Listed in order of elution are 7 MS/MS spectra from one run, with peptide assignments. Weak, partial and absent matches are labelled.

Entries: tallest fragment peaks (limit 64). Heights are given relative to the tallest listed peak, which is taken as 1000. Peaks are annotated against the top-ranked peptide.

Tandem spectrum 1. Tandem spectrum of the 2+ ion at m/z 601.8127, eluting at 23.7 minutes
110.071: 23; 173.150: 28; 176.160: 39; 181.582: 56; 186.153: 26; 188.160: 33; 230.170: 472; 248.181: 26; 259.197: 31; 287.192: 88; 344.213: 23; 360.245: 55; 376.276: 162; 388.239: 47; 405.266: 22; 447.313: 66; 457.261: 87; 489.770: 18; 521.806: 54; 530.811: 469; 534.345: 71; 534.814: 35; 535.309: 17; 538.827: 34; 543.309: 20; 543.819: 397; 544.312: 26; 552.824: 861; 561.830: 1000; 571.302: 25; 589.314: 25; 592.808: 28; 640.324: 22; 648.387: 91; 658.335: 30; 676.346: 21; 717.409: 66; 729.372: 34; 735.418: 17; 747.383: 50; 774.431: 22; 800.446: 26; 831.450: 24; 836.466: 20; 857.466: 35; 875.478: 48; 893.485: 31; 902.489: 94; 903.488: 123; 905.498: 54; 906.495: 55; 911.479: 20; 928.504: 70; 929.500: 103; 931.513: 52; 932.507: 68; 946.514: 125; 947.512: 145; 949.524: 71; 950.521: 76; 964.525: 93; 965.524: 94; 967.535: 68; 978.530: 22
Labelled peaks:
* 376.28 = y1 +K[TMT6plex]
* 447.31 = y2 +A
* 534.35 = y3 +S
* 648.39 = y4 +N
* 287.19 = b1 +[TMT6plex]-G
* 388.24 = b2 +T
* 717.41 = y5-H3PO4
* 457.26 = b3-H3PO4
* 571.30 = b4-H3PO4
* 658.34 = b5-H3PO4
* 729.37 = b6-H3PO4
* 259.20 = a1
* 360.25 = a2
* 552.82 = precursor-H3PO4(2+)
* 592.81 = precursor-H2O(2+)
* 230.17 = tag ion
Possible sequences: {"[TMT6plex]-GTS[Phospho]NSAK[TMT6plex]": 0.95}

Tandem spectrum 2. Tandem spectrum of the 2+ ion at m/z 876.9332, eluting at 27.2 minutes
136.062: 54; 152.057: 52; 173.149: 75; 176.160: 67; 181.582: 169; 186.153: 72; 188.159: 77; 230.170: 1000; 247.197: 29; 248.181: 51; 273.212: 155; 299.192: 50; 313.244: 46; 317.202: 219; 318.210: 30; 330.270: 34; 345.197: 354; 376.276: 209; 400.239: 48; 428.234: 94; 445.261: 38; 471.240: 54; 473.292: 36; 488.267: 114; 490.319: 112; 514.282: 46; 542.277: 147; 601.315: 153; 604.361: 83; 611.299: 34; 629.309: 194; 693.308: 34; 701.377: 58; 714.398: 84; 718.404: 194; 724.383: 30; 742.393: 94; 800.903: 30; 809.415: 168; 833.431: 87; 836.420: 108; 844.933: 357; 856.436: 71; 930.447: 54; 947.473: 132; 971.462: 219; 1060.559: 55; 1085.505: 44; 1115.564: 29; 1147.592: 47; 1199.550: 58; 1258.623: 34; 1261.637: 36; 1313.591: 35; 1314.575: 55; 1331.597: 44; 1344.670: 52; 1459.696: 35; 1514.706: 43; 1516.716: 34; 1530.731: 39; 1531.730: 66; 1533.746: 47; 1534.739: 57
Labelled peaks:
* 376.28 = y1 +K[TMT6plex]
* 490.32 = y2 +N
* 604.36 = y3 +N
* 718.40 = y4 +N
* 833.43 = y5 +D
* 947.47 = y6 +N
* 1060.56 = y7 +I
* 1147.59 = y8 +S
* 1261.64 = y9 +N
* 345.20 = b1 +[TMT6plex]-D
* 693.31 = b4 +M[Oxidation]NS
* 473.29 = y2-NH3
* 701.38 = y4-NH3
* 930.45 = y6-NH3
* 1344.67 = y10-CH4SO
* 428.23 = b2-CH4SO
* 542.28 = b3-CH4SO
* 629.31 = b4-CH4SO
* 742.39 = b5-CH4SO
* 856.44 = b6-CH4SO
* 971.46 = b7-CH4SO
* 1085.51 = b8-CH4SO
* 1199.55 = b9-CH4SO
* 1313.59 = b10-CH4SO
* 317.20 = a1
* 844.93 = precursor-CH4SO(2+)
* 230.17 = tag ion
Possible sequences: {"[TMT6plex]-DM[Oxidation]NSINDNNNK[TMT6plex]": 0.99}

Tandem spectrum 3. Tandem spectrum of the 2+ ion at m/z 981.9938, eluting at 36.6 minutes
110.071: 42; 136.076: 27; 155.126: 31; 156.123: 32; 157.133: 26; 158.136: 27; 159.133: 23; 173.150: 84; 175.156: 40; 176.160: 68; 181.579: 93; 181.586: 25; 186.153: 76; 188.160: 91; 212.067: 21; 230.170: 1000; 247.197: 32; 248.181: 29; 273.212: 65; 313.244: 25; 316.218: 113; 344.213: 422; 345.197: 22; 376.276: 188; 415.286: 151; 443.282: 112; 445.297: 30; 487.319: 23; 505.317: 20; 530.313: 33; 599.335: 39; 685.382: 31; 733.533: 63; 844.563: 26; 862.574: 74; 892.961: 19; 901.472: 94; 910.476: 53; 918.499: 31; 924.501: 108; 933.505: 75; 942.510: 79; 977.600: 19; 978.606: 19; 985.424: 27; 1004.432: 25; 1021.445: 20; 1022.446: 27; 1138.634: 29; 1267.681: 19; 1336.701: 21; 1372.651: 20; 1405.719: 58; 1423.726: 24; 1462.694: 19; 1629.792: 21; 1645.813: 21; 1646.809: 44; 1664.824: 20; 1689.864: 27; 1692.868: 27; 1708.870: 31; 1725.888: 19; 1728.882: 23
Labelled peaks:
* 376.28 = y1 +K[TMT6plex]
* 733.53 = y2 +K[TMT6plex]
* 862.57 = y3 +E
* 977.60 = y4 +D
* 344.21 = b1 +[TMT6plex]-N
* 443.28 = b2 +V
* 530.31 = b3 +S
* 844.56 = y3-H2O
* 599.34 = b4-H3PO4
* 316.22 = a1
* 415.29 = a2
* 230.17 = tag ion
* 978.61 = y4 isotope
Possible sequences: {"[TMT6plex]-NVSS[Phospho]EC[Carbamidomethyl]DEK[TMT6plex]K[TMT6plex]": 0.95}

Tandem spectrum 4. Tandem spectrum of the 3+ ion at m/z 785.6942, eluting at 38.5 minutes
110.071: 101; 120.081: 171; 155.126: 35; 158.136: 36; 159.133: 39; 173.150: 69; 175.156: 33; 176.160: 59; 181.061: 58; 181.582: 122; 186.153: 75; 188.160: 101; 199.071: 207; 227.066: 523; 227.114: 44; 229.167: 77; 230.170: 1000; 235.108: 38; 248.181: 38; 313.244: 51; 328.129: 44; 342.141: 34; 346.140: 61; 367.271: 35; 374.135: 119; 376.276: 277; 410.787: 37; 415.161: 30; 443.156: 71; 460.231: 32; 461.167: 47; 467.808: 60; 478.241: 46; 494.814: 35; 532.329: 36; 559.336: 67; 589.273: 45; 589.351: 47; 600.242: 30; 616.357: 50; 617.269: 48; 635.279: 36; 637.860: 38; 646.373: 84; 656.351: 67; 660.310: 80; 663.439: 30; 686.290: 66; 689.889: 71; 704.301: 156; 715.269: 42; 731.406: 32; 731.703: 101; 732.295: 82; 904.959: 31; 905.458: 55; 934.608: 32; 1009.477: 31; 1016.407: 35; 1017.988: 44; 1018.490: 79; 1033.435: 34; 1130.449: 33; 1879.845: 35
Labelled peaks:
* 376.28 = y1 +K[TMT6plex]
* 367.27 = y2(2+) +K[TMT6plex]
* 410.79 = y3(2+) +S
* 934.61 = y4 +N
* 467.81 = y4(2+)
* 532.33 = y5(2+) +E
* 589.35 = y6(2+) +N
* 646.37 = y7(2+) +N
* 689.89 = y8(2+) +S
* 637.86 = y7-NH3(2+)
* 227.07 = b2-H3PO4
* 374.14 = b3-H3PO4
* 461.17 = b4-H3PO4
* 617.27 = b5-H3PO4
* 732.30 = b6-H3PO4
* 120.08 = F immonium
* 230.17 = tag ion
Possible sequences: {"[Acetyl]-S[Phospho]DFSRDM[Oxidation]SNNENSK[TMT6plex]K[TMT6plex]": 0.80, "[Acetyl]-SDFS[Phospho]RDM[Oxidation]SNNENSK[TMT6plex]K[TMT6plex]": 0.20}

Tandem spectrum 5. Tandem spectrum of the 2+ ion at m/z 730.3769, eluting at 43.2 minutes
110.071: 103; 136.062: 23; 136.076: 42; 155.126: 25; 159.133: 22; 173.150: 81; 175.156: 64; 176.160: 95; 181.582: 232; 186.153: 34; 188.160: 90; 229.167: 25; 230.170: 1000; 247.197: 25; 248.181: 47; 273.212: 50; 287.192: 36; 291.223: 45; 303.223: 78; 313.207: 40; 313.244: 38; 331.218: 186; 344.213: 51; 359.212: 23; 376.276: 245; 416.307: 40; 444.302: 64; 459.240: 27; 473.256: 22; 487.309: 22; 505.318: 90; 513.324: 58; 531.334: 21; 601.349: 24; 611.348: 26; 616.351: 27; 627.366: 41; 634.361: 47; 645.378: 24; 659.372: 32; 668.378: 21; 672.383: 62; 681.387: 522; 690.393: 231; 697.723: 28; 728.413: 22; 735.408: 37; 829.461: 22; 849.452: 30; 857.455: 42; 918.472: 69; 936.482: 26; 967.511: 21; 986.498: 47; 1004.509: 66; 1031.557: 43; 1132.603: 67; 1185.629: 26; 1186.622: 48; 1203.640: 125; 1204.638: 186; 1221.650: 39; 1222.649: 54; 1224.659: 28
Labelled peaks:
* 376.28 = y1 +K[TMT6plex]
* 505.32 = y2 +E
* 634.36 = y3 +E
* 735.41 = y4 +T
* 849.45 = y5 +N
* 331.22 = b1 +[TMT6plex]-T
* 444.30 = b2 +I
* 487.31 = y2-H2O
* 616.35 = y3-H2O
* 918.47 = y6-H3PO4
* 1031.56 = y7-H3PO4
* 513.32 = b3-H3PO4
* 627.37 = b4-H3PO4
* 728.41 = b5-H3PO4
* 857.46 = b6-H3PO4
* 986.50 = b7-H3PO4
* 303.22 = a1
* 416.31 = a2
* 681.39 = precursor-H3PO4(2+)
* 230.17 = tag ion
Possible sequences: {"[TMT6plex]-TIS[Phospho]NTEEK[TMT6plex]": 0.85, "[TMT6plex]-TISNT[Phospho]EEK[TMT6plex]": 0.15}

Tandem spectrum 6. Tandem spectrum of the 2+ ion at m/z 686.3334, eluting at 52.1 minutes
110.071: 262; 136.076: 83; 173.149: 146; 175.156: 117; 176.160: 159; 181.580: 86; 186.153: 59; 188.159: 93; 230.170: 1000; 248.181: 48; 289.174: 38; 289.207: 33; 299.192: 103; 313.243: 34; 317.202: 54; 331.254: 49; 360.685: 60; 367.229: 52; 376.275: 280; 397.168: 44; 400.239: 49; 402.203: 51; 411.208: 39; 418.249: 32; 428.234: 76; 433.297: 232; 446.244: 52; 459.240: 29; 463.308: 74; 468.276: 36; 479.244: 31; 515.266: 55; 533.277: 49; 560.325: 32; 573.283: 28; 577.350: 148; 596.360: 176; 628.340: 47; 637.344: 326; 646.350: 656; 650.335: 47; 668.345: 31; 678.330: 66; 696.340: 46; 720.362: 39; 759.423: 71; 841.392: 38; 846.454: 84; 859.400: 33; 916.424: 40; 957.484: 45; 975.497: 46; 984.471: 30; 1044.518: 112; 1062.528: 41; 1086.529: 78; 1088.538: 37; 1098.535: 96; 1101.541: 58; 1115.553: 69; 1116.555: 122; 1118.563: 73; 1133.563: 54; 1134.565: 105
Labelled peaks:
* 376.28 = y1 +K[TMT6plex]
* 433.30 = y2 +G
* 596.36 = y3 +Y
* 759.42 = y4 +Y
* 846.45 = y5 +S
* 975.50 = y6 +E
* 397.17 = b1 +[TMT6plex]-S[Phospho]
* 957.48 = y6-H2O
* 479.24 = y6-H2O(2+)
* 428.23 = b2-H3PO4
* 515.27 = b3-H3PO4
* 678.33 = b4-H3PO4
* 841.39 = b5-H3PO4
* 637.34 = precursor-H3PO4(2+)
* 136.08 = Y immonium
* 230.17 = tag ion
Possible sequences: {"[TMT6plex]-S[Phospho]ESYYGK[TMT6plex]": 0.85, "[TMT6plex]-SES[Phospho]YYGK[TMT6plex]": 0.15}

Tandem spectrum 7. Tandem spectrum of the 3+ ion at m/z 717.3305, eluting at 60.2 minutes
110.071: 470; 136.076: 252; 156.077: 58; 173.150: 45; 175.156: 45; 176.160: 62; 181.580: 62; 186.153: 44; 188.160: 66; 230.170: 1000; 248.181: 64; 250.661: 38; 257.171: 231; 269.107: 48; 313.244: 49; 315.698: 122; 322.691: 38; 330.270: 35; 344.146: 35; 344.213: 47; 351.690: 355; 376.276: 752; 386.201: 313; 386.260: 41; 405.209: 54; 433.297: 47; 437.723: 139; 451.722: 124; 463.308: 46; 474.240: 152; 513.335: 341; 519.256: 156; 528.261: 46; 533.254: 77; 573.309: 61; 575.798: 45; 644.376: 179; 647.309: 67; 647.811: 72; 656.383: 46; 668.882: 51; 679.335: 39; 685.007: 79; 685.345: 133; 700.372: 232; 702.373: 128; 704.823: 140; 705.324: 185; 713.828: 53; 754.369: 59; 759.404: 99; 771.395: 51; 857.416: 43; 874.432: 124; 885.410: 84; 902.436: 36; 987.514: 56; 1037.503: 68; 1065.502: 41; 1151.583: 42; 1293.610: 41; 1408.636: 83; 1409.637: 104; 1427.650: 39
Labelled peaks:
* 376.28 = y1 +K[TMT6plex]
* 513.34 = y2 +H
* 257.17 = y2(2+)
* 644.38 = y3 +M
* 322.69 = y3(2+)
* 759.40 = y4 +D
* 874.43 = y5 +D
* 437.72 = y5(2+)
* 987.51 = y6 +L
* 575.80 = y7(2+) +Y
* 344.21 = b1 +[TMT6plex]-N
* 250.66 = b2(2+) +R
* 702.37 = b4 +SD
* 351.69 = b4(2+)
* 685.35 = b4-NH3
* 771.40 = b5-H3PO4
* 386.20 = b5-H3PO4(2+)
* 902.44 = b6-H3PO4
* 451.72 = b6-H3PO4(2+)
* 1065.50 = b7-H3PO4
* 533.25 = b7-H3PO4(2+)
* 1293.61 = b9-H3PO4
* 647.31 = b9-H3PO4(2+)
* 1408.64 = b10-H3PO4
* 704.82 = b10-H3PO4(2+)
* 269.11 = int. MH
* 344.15 = int. LDD
* 110.07 = H immonium
* 136.08 = Y immonium
* 230.17 = tag ion
* 647.81 = b9-H3PO4(2+) isotope
* 705.32 = b10-H3PO4(2+) isotope
* 1409.64 = b10-H3PO4 isotope
Possible sequences: {"[TMT6plex]-NRSDS[Phospho]MYLDDMHK[TMT6plex]": 0.99}

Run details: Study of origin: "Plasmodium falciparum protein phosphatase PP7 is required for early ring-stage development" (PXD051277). The sample material stems from Plasmodium falciparum 3D7. Sample details: strain: 3D7 DiCre PP7-HA:loxP; material: schizonts (saponin-lysed parasite pellet); medium: RPMI 1640 with Albumax II in human erythrocytes; extract: SMOAC phosphopeptide enrichment, basic reversed-phase fractionation; tmt channels: vehicle (DMSO) vs rapamycin-induced PP7 disruption, 5 each; fraction: fraction 4. The proteins were cleaved with trypsin. Fragment spectra were generated by HCD and measured on Orbitrap Eclipse.